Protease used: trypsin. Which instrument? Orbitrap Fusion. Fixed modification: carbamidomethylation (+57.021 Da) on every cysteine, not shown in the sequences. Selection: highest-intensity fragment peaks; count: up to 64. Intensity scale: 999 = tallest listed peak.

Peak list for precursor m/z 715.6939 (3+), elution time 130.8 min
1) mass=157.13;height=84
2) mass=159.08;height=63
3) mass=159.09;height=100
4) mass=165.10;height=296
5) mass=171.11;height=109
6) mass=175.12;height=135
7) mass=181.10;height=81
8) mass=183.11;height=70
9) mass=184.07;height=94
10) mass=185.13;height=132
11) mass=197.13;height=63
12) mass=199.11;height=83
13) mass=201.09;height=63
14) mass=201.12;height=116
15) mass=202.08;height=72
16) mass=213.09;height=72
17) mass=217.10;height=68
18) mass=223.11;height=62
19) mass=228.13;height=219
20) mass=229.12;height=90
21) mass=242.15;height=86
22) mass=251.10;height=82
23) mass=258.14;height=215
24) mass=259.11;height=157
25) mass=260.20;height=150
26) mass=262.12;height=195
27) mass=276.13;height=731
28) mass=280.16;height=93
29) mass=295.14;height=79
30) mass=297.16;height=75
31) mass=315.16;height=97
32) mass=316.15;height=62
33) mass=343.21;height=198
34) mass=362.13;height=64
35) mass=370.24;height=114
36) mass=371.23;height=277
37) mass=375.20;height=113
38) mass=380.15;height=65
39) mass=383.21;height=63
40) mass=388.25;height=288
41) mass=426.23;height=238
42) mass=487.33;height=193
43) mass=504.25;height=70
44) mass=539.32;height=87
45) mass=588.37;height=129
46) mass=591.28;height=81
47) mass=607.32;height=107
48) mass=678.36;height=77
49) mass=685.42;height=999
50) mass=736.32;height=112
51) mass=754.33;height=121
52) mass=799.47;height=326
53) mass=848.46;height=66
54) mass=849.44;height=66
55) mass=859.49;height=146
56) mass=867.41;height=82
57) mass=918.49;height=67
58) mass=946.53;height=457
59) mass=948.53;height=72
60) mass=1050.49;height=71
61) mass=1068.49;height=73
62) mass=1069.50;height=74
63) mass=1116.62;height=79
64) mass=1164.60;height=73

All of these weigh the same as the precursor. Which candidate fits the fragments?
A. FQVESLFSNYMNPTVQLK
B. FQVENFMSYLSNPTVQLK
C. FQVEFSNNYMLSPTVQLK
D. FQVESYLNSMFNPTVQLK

Candidate D. Count the b and y ions that match: 11 for A, 10 for B, 9 for C and 16 for D.

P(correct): 99%
Peak assignments: PT-28 internal at 171.11 | PT-18 internal at 181.10 | TV-18 internal at 183.11 | NS-18 internal at 184.07 | PT internal at 199.11 | TV internal at 201.12 | NS internal at 202.08 | QV internal at 228.13 | VE internal at 229.12 | QL internal at 242.15 | b2-17 at 259.11 | y2 at 260.20 | FN internal at 262.12 | b2 at 276.13 | LNS-18 internal at 297.16 | LNS internal at 315.16 | VES internal at 316.15 | y6^2 at 343.21 | y3-18 at 370.24 | y3-17 at 371.23 | b3 at 375.20 | y3 at 388.25 | PTVQ internal at 426.23 | y4 at 487.33 | b4 at 504.25 | PTVQL internal at 539.32 | y5 at 588.37 | b5 at 591.28 | y6 at 685.42 | b6-18 at 736.32 | b6 at 754.33 | y7 at 799.47 | b7 at 867.41 | y8 at 946.53 | b9-18 at 1050.49 | b9 at 1068.49 | b9+i at 1069.50 | y10 at 1164.60